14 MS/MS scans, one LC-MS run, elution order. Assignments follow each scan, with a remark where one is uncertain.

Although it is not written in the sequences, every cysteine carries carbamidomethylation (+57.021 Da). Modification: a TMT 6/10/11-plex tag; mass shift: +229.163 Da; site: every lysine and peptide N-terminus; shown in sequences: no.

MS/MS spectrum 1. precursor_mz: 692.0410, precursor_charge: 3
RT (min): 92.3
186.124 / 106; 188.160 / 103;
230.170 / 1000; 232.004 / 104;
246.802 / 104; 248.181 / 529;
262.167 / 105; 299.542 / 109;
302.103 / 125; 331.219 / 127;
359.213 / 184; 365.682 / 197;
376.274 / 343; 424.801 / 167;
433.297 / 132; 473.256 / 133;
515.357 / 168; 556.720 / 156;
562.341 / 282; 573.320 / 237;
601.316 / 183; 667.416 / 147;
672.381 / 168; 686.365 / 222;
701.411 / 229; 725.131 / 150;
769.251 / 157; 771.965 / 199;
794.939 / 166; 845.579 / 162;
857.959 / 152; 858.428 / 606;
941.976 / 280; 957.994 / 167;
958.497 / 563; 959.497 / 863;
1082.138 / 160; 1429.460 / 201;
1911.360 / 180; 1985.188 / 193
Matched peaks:
- y1, 376.274
- y3, 562.341
- y11(2+), 672.381
- y14(2+), 857.959
- b1, 359.213
- b2, 473.256
- b3, 601.316
- b6, 858.428
- y4-NH3, 701.411
- a1, 331.219
- a3, 573.320
- intact tag, 230.170
Peptide: ENQEGAANVNVRGEK at M+1
Probability correct: 0.98
Monoisotopic mass: 2072.1016 Da
Bond coverage: 7 of 14
From protein: Spartin (SPART, Q8N0X7)
Neutral mass: 2073.101 Da (M+1 peak)
Order taken from the database: G5-A6, A7-R12, G13-E14

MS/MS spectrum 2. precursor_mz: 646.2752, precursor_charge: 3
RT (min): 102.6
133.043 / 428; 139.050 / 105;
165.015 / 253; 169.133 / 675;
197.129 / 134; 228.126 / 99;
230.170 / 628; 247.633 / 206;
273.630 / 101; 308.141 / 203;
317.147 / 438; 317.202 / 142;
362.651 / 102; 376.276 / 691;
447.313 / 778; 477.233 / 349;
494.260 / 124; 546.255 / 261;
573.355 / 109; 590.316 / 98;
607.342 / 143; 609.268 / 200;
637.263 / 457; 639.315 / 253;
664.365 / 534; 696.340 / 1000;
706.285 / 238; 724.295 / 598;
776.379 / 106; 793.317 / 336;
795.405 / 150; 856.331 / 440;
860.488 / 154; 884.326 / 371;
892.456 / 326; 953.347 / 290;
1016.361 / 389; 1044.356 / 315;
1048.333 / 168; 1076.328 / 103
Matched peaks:
- y1, 376.276
- y2, 447.313
- y3, 607.342
- y4, 664.365
- y5, 795.405
- y6, 892.456
- b1, 317.202
- b2, 477.233
- b3, 637.263
- b4, 724.295
- b5, 884.326
- b6, 1044.356
- y3-NH3, 590.316
- b4-H2O, 706.285
- a3, 609.268
- a5, 856.331
- a6, 1016.361
- immonium C(cam), 133.043
- intact tag, 230.170
Peptide: SCCSCCPMGCAK at M+1
Probability correct: 0.99
Monoisotopic mass: 1934.8005 Da
Bond coverage: 11 of 11
From protein: Metallothionein-1L (MT1L, Q93083)
Neutral mass: 1935.804 Da (M+1 peak)
Order taken from the database: none

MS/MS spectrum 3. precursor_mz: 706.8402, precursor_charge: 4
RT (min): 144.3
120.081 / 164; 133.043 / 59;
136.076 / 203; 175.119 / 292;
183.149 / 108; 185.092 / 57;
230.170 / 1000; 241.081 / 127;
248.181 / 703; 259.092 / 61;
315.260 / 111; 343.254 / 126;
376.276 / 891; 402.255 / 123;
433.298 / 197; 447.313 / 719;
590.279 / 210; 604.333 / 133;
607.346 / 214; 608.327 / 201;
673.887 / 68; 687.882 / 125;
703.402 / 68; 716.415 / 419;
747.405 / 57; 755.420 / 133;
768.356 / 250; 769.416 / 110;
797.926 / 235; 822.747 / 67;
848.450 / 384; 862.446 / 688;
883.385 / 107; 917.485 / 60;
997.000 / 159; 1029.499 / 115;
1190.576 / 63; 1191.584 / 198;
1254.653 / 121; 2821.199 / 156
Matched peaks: none made
Peptide: unknown
Neutral mass: 2823.332 Da

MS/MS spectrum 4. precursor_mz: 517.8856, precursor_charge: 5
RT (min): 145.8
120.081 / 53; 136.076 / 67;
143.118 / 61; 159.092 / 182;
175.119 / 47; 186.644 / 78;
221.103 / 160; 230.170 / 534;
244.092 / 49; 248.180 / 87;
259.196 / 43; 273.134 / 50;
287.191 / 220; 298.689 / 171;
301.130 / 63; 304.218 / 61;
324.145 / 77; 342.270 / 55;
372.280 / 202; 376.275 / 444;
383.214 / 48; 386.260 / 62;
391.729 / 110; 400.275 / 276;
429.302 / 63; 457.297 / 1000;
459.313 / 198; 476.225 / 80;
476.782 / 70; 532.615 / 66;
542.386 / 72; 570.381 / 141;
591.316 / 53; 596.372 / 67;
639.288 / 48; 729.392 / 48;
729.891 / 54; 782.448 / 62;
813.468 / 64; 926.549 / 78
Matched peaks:
- y1, 376.275
- b1, 287.191
- b2, 400.275
- b3, 457.297
- b4, 570.381
- b6, 813.468
- b7, 926.549
- y2-CH4SO, 459.313
- y3-CH4SO, 596.372
- y4-CH4SO, 782.448
- a1, 259.196
- a2, 372.280
- a3, 429.302
- a4, 542.386
- int. EN, 244.092
- int. HY-CO, 273.134
- int. HY, 301.130
- int. WH, 324.145
- immonium Y, 136.076
- immonium W, 159.092
- intact tag, 230.170
Peptide: GIGIENIHYLNDGLWHM(ox)K at M+1
Probability correct: 0.50
Neutral mass: 2584.392 Da (M+1 peak)

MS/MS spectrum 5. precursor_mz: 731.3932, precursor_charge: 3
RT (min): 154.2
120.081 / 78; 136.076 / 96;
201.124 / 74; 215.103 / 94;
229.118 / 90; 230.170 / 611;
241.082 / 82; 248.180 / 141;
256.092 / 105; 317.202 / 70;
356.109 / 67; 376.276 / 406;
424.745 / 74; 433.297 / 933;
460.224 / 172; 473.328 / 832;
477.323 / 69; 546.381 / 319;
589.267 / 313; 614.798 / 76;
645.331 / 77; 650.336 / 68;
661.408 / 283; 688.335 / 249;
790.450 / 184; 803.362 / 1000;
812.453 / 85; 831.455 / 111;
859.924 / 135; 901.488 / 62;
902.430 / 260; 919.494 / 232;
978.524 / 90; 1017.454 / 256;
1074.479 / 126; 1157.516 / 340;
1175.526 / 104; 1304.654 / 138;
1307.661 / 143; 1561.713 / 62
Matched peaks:
- y1, 376.276
- y2, 473.328
- b5(2+), 424.745
- b8(2+), 645.331
- b12(2+), 859.924
- b5-NH3, 831.455
- b6-NH3, 978.524
- immonium F, 120.081
- immonium Y, 136.076
- intact tag, 230.170
Peptide: AYLRDFMYVSQDPK at M+1
Probability correct: 0.85
Monoisotopic mass: 2190.1549 Da
Bond coverage: 4 of 13
From protein: Trifunctional enzyme subunit beta, mitochondrial (HADHB, P55084)
Neutral mass: 2191.158 Da (M+1 peak)
Order taken from the database: A1-D5, F6-Y8, V9-D12

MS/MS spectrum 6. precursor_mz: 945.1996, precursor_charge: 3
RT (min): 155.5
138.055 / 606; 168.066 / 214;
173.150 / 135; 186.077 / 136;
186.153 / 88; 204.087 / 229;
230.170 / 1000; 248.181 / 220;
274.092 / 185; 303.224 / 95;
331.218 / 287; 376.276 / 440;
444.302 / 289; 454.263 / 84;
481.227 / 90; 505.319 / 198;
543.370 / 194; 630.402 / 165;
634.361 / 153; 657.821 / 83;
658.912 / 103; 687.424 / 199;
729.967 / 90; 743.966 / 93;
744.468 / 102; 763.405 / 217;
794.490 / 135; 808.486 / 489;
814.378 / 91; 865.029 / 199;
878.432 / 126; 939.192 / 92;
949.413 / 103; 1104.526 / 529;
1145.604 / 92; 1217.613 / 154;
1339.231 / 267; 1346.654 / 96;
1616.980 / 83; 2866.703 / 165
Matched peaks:
- y1, 376.276
- y2, 505.319
- y3, 634.361
- y4, 763.405
- y5, 878.432
- y7, 1104.526
- y8, 1217.613
- y9, 1346.654
- y16(2+), 1145.604
- b1, 331.218
- b2, 444.302
- b3, 543.370
- b4, 630.402
- b8(2+), 658.912
- b9(2+), 687.424
- b10(2+), 743.966
- b11(2+), 808.486
- b12(2+), 865.029
- a1, 303.224
- prec-NH3(3+), 939.192
- intact tag, 230.170
- b10(2+) 13C, 744.468
Peptide: TLVSVTKEGLELPEDEEEK at M+1
Probability correct: 0.99
Monoisotopic mass: 2831.5624 Da
Bond coverage: 14 of 18
From protein: Heat shock protein HSP 90-alpha (HSP90AA1, P07900)
Neutral mass: 2832.577 Da (M+1 peak)
Order taken from the database: V5-E8, P13-E14

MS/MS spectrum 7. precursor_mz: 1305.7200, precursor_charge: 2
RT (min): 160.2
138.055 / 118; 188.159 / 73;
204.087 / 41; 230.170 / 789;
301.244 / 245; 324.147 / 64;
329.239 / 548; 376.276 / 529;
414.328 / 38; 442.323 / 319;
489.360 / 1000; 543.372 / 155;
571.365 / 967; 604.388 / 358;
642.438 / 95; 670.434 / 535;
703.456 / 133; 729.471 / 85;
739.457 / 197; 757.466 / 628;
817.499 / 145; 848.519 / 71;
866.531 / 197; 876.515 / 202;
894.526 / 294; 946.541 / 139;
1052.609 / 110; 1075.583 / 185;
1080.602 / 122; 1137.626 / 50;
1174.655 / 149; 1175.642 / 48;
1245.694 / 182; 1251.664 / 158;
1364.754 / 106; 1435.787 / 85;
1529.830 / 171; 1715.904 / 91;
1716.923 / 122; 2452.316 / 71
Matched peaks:
- y1, 376.276
- y2, 489.360
- y3, 604.388
- y4, 703.456
- y5, 817.499
- y6, 946.541
- y7, 1075.583
- y8, 1174.655
- y9, 1245.694
- y12, 1529.830
- y13, 1715.904
- b1, 329.239
- b2, 442.323
- b3, 571.365
- b4, 670.434
- b5, 757.466
- b6, 894.526
- b7, 1080.602
- b8, 1137.626
- b9, 1251.664
- b10, 1364.754
- b11, 1435.787
- b5-H2O, 739.457
- b6-H2O, 876.515
- a1, 301.244
- a2, 414.328
- a3, 543.372
- a4, 642.438
- a5, 729.471
- a6, 866.531
- a7, 1052.609
- int. HW, 324.147
- intact tag, 230.170
Peptide: VIEVSHWGNIAVEENVDLK at M+1
Probability correct: 0.99
Monoisotopic mass: 2608.4266 Da
Bond coverage: 18 of 18
From protein: Dolichyl-diphosphooligosaccharide--protein glycosyltransferase subunit 1 (RPN1, P04843)
Neutral mass: 2609.425 Da (M+1 peak)
Order taken from the database: none

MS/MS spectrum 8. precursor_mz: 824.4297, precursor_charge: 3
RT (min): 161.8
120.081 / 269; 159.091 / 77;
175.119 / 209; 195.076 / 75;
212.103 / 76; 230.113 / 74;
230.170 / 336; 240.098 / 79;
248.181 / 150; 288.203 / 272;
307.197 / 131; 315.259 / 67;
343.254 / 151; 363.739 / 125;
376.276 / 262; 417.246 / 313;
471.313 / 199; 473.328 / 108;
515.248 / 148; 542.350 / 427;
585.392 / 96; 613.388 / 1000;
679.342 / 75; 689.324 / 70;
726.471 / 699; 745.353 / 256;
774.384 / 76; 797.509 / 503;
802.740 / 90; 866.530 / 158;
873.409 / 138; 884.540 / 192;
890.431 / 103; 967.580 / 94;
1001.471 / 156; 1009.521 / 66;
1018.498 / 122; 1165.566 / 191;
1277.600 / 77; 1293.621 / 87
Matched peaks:
- y1, 175.119
- y2, 288.203
- y3, 417.246
- y5, 679.342
- b1, 343.254
- b2, 471.313
- b3, 542.350
- b4, 613.388
- b5, 726.471
- b6, 797.509
- b7, 884.540
- y4-NH3, 515.248
- y7-CH4SO, 890.431
- y8-CH4SO, 1018.498
- y9-CH4SO, 1165.566
- y10-CH4SO, 1293.621
- b7-H2O, 866.530
- b8-H2O, 967.580
- a1, 315.259
- a4, 585.392
- int. TQ-H2O, 212.103
- int. TQ, 230.113
- immonium F, 120.081
- intact tag, 230.170
Peptide: LQAALASTQQFQQM(ox)FDELR at M+1
Probability correct: 0.98
Monoisotopic mass: 2469.2525 Da
Bond coverage: 11 of 18
From protein: Microtubule-actin cross-linking factor 1, isoforms 1/2/3/4/5 (MACF1, Q9UPN3)
Neutral mass: 2470.267 Da (M+1 peak)
Order taken from the database: T8-M14, F15-D16

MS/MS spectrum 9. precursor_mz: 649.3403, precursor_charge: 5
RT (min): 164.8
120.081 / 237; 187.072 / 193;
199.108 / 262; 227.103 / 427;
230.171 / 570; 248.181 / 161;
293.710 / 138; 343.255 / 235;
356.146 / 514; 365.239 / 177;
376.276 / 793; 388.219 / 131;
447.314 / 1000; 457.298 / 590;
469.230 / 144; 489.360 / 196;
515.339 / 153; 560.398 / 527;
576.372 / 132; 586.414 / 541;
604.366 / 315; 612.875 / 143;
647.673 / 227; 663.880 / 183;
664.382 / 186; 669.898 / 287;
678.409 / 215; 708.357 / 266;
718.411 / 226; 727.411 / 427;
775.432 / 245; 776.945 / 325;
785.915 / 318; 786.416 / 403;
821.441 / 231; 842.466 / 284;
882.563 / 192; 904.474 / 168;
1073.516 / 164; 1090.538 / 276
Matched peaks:
- y1, 376.276
- y2, 489.360
- y3, 586.414
- y3(2+), 293.710
- y6, 882.563
- y8(2+), 612.875
- y9(2+), 669.898
- y10(2+), 727.411
- y11(2+), 776.945
- y12(2+), 842.466
- b1, 343.255
- b2, 457.298
- b3, 604.366
- b4, 718.411
- b5, 775.432
- b6, 904.474
- b8, 1090.538
- b8-NH3, 1073.516
- a3, 576.372
- int. GE, 187.072
- int. EP-CO, 199.108
- int. EP, 227.103
- int. EPE, 356.146
- int. PEEL, 469.230
- immonium F, 120.081
- intact tag, 230.171
Peptide: LNFNGEGEPEELMVDNWRPAQPLK at M+1
Probability correct: 0.99
Monoisotopic mass: 3240.6643 Da
Bond coverage: 16 of 23
From protein: Carbonic anhydrase 2 (CA2, P00918)
Neutral mass: 3241.665 Da (M+1 peak)
Order taken from the database: G7-E8, P9-L12, W17-R18, P19-Q21

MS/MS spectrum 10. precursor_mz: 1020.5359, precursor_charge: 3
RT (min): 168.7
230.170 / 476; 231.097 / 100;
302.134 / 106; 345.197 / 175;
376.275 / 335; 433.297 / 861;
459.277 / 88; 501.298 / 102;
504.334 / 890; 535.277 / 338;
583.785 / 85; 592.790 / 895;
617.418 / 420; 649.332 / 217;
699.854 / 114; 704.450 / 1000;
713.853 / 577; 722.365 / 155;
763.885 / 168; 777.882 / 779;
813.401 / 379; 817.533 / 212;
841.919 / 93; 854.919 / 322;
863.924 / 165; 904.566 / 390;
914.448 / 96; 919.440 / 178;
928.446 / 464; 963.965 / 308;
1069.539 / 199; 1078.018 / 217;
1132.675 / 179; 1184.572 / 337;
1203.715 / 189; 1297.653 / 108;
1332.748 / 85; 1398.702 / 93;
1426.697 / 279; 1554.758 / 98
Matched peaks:
- y1, 376.275
- y2, 433.297
- y3, 504.334
- y4, 617.418
- y5, 704.450
- y6, 817.533
- y7, 904.566
- y9, 1132.675
- y10, 1203.715
- y11, 1332.748
- b1, 345.197
- b2, 501.298
- b8, 1069.539
- b8(2+), 535.277
- b9, 1184.572
- b9(2+), 592.790
- b10, 1297.653
- b10(2+), 649.332
- b11, 1426.697
- b11(2+), 713.853
- b12, 1554.758
- b12(2+), 777.882
- b13(2+), 813.401
- b14(2+), 863.924
- b15(2+), 928.446
- b16(2+), 963.965
- b18(2+), 1078.018
- b9-H2O(2+), 583.785
- b14-H2O(2+), 854.919
- b15-H2O(2+), 919.440
- a11, 1398.702
- int. TE, 231.097
- int. ATE, 302.134
- intact tag, 230.170
Peptide: DRPVAGEDDLEQATEALDSISLAGK at M+1
Probability correct: 0.99
Monoisotopic mass: 3057.5872 Da
Bond coverage: 18 of 24
From protein: WD repeat-containing protein 81 (WDR81, Q562E7)
Neutral mass: 3058.586 Da (M+1 peak)
Order taken from the database: P3-D8, L17-D18

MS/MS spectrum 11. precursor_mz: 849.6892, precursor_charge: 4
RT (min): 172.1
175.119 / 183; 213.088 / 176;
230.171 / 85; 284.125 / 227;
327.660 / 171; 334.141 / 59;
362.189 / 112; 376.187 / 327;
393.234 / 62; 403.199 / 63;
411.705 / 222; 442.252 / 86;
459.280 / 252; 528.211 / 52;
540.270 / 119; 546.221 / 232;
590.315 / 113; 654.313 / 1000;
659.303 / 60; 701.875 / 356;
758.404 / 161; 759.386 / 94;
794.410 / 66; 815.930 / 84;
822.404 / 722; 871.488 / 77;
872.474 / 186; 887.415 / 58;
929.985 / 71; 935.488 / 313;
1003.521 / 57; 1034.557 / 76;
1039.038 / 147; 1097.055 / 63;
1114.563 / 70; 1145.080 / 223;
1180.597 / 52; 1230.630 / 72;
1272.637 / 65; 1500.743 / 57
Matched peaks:
- y1, 175.119
- y3, 459.280
- y13(2+), 701.875
- y14(2+), 759.386
- y15(2+), 815.930
- y16(2+), 872.474
- y17(2+), 929.985
- y18(2+), 1003.521
- y19(2+), 1039.038
- y21(2+), 1145.080
- y22(2+), 1180.597
- b1, 393.234
- b2, 540.270
- b3, 654.313
- b5, 822.404
- b6, 935.488
- b7, 1034.557
- y3-NH3, 442.252
- y10-NH3, 1114.563
- y12-NH3, 1272.637
- y14-NH3, 1500.743
- b3-CH4SO, 590.315
- b5-CH4SO, 758.404
- b6-CH4SO, 871.488
- a5, 794.410
- int. PD, 213.088
- int. APD, 284.125
- int. DAF, 334.141
- int. FDI, 376.187
- int. PDAFD, 546.221
- int. PDAFDI, 659.303
- intact tag, 230.171
Peptide: YM(ox)NPAIVAPDAFDIIDLSAGGQLTTDQRR at M+2
Probability correct: 0.99
Monoisotopic mass: 3392.7237 Da
Bond coverage: 16 of 28
From protein: Ras GTPase-activating-like protein IQGAP1 (IQGAP1, P46940)
Neutral mass: 3394.728 Da (M+2 peak)
Order taken from the database: P4-A5, P9-D10, L17-D26, Q27-R28

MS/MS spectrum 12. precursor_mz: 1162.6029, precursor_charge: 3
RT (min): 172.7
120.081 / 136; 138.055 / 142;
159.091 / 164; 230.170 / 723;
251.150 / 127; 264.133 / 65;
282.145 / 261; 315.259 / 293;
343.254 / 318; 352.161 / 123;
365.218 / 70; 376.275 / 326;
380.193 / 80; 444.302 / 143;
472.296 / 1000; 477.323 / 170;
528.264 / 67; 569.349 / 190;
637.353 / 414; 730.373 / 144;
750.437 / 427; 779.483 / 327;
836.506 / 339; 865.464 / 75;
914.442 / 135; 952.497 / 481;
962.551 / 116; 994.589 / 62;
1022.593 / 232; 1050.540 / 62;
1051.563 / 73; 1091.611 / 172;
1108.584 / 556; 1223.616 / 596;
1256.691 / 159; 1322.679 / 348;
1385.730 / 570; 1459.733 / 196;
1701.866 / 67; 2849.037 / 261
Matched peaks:
- y1, 376.275
- y2, 477.323
- y3, 637.353
- y4, 750.437
- y5, 865.464
- y6, 952.497
- y7, 1051.563
- y8, 1108.584
- y9, 1223.616
- y10, 1322.679
- y11, 1459.733
- y11(2+), 730.373
- y13, 1701.866
- y17(2+), 1050.540
- b1, 343.254
- b2, 472.296
- b3, 569.349
- b5, 779.483
- b6, 836.506
- b7, 1022.593
- b9, 1256.691
- b10, 1385.730
- b8-H2O, 1091.611
- a1, 315.259
- a2, 444.302
- a7, 994.589
- int. LH, 251.150
- int. HVD, 352.161
- int. PPLG, 365.218
- int. ELH, 380.193
- int. PTTVE, 528.264
- immonium F, 120.081
- immonium W, 159.091
- intact tag, 230.170
Peptide: IEPPLGWSFEPTTVELHVDGVSDICTK at M+1
Probability correct: 0.99
Monoisotopic mass: 3483.8002 Da
Bond coverage: 20 of 26
Neutral mass: 3484.787 Da (M+1 peak)
Order taken from the database: P4-L5, S8-F9, P11-V14, E15-L16

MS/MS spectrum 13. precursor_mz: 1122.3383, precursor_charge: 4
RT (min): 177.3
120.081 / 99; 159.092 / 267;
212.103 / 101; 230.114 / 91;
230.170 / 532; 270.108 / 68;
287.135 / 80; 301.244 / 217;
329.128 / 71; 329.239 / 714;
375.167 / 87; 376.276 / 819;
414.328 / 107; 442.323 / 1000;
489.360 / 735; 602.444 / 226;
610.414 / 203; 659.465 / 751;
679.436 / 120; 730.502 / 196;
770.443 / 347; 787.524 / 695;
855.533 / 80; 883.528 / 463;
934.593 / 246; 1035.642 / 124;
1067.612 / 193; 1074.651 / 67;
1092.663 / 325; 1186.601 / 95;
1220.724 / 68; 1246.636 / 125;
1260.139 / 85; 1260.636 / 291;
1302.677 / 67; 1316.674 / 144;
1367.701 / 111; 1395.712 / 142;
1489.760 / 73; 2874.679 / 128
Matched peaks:
- y1, 376.276
- y2, 489.360
- y3, 602.444
- y4, 659.465
- y5, 730.502
- y6, 787.524
- y7, 934.593
- y8, 1035.642
- y9, 1092.663
- y10, 1220.724
- b1, 329.239
- b2, 442.323
- b4, 610.414
- b5, 770.443
- b6, 883.528
- b8, 1067.612
- b19(2+), 1186.601
- b20(2+), 1260.139
- b21(2+), 1316.674
- b23(2+), 1395.712
- y9-H2O, 1074.651
- a1, 301.244
- a2, 414.328
- a6, 855.533
- int. PN, 212.103
- int. TQ, 230.114
- int. TQG, 287.135
- int. PAC, 329.128
- int. PNY, 375.167
- immonium F, 120.081
- immonium W, 159.092
- intact tag, 230.170
- b20(2+) 13C, 1260.636
Peptide: VIPACLPSPNYVVADRTECFITGWGETQGTFGAGLLK at M+3
Probability correct: 0.99
Monoisotopic mass: 4482.3122 Da
Bond coverage: 20 of 36
From protein: Plasminogen (PLG, P00747)
Neutral mass: 4485.324 Da (M+3 peak)
Order taken from the database: P3-A4, P7-S8, P9-C19, T22-G23, W24-T27

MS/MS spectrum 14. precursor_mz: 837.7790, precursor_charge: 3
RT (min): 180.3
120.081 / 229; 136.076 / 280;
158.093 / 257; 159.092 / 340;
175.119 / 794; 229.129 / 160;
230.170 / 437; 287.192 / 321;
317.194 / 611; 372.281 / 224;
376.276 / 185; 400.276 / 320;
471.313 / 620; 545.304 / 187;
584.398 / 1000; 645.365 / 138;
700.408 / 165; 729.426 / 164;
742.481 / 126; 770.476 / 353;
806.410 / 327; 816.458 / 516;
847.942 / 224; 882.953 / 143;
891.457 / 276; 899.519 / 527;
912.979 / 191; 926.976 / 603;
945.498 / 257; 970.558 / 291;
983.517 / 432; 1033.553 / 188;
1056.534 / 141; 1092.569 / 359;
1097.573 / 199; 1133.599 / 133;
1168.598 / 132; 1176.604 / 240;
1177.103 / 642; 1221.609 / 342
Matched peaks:
- y1, 175.119
- y3, 317.194
- y5, 545.304
- y7, 729.426
- y8, 816.458
- y9, 945.498
- y10, 1092.569
- y11, 1221.609
- y14(2+), 806.410
- b1, 287.192
- b2, 400.276
- b3, 471.313
- b4, 584.398
- b5, 770.476
- b6, 899.519
- b7, 970.558
- b9(2+), 645.365
- b12(2+), 847.942
- b13(2+), 891.457
- b14(2+), 926.976
- b15(2+), 983.517
- b17(2+), 1097.573
- y1-NH3, 158.093
- y2-NH3, 229.129
- a2, 372.281
- a5, 742.481
- immonium F, 120.081
- immonium Y, 136.076
- immonium W, 159.092
- intact tag, 230.170
Peptide: GLALWEAYREFESAIVEAAR at M+1
Probability correct: 0.99
Monoisotopic mass: 2509.3168 Da
Bond coverage: 16 of 19
From protein: Spliceosome associated factor 3, U4/U6 recycling protein (SART3, Q15020)
Neutral mass: 2510.315 Da (M+1 peak)
Order taken from the database: Y8-R9, V16-E17

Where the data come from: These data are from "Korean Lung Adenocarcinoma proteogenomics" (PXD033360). Species sampled: Homo sapiens. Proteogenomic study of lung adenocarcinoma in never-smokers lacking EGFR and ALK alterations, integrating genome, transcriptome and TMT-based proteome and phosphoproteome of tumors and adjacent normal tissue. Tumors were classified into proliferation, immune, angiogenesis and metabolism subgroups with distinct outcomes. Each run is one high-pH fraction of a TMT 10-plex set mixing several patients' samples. Sample conditions: material: lung tissue; clinical group: never-smoker lung adenocarcinoma without EGFR or ALK alteration; extract: tryptic peptides, high-pH reversed-phase fraction, global proteome; fraction: 17. Protease: trypsin. Instrument and fragmentation method: Q Exactive, HCD.